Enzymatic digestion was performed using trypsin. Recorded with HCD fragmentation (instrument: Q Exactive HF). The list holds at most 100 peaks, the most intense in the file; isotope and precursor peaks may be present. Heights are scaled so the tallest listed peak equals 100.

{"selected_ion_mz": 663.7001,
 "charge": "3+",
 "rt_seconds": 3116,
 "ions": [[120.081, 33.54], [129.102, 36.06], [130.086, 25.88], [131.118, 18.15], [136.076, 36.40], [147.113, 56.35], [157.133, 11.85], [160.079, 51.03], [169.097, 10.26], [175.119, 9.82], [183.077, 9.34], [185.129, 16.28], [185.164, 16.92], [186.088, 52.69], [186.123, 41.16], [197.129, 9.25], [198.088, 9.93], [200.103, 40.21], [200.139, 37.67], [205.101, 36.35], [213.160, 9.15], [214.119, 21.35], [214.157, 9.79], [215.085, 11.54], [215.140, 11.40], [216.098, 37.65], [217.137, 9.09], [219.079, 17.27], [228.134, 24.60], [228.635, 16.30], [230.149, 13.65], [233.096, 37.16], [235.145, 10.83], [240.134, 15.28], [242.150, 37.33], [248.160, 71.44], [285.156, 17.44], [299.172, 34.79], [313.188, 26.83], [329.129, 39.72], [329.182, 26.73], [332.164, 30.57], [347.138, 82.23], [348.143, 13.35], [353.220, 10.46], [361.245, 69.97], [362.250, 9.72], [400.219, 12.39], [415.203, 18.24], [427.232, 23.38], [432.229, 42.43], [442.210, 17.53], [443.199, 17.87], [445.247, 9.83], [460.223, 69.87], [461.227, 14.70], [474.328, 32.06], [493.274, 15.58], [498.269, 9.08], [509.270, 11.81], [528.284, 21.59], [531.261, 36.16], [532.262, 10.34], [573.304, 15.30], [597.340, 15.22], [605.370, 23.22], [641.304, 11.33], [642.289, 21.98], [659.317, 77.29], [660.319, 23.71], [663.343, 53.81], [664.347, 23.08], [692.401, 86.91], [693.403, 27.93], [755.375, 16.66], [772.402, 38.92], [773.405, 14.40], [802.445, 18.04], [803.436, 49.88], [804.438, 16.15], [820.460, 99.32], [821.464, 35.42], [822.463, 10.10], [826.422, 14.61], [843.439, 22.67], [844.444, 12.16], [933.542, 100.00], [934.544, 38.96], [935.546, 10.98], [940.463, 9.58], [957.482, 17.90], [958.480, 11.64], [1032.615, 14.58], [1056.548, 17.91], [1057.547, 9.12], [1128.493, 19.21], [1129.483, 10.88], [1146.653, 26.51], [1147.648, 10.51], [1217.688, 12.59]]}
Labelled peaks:
y8	933.542
y7	820.460
y6	692.401
b3	347.138
b6	659.317
y2	248.160
y3	361.245
b4	460.223
y1	147.113
internal-AN	186.088
y7-NH3	803.436
a4	432.229
internal-NV-CO	186.123
internal-AQ	200.103
b3-H2O	329.129
y8 isotope	934.544
b7	772.402
internal-NI-CO	200.139
internal-TN	216.098
internal-QI	242.150
b2	233.096
a2	205.101
b5	531.261
y1-H2O	129.102
y7 isotope	821.464
internal-NIA	299.172
y4	474.328
internal-SMI	332.164
y6 isotope	693.403
internal-IAQ	313.188
internal-TNI	329.182
y10	1146.653
y1-NH3	130.086
internal-NI	228.134
b6 isotope	660.319
internal-NIAQ	427.232
y5	605.370
b8	843.439
b6-NH3	642.289
internal-NV	214.119
y7-H2O	802.445
b10	1056.548
b9	957.482
b4-NH3	443.199
b4-H2O	442.210
internal-ANV	285.156
internal-SM	219.079
internal-VL-CO	185.164
b7-NH3	755.375
internal-IA	185.129
y7-NH3 isotope	804.438
b4 isotope	461.227
y9	1032.615
b7 isotope	773.405
y2-H2O	230.149
b3 isotope	348.143
y11	1217.688
internal-TNIA	400.219
b8 isotope	844.444
internal-IA-CO	157.133
b9 isotope	958.480
b2-H2O	215.085
internal-LT	215.140
b6-H2O	641.304
y8 2nd isotope	935.546
y10 isotope	1147.648
b5 isotope	532.262
y7 2nd isotope	822.463
internal-TN-H2O	198.088
internal-SMIL	445.247
internal-QI-CO	214.157
y3 isotope	362.250
b9-NH3	940.463
internal-LT-H2O	197.129
internal-VL	213.160
b10 isotope	1057.547
Candidate: MTNIAQIANVLQSMILTK, 99%
Elemental formula: C86H153N23O26S2
Precursor error: -0.7 ppm
Cleavages seen: 16 of 17
Neutral mass: 1988.078 Da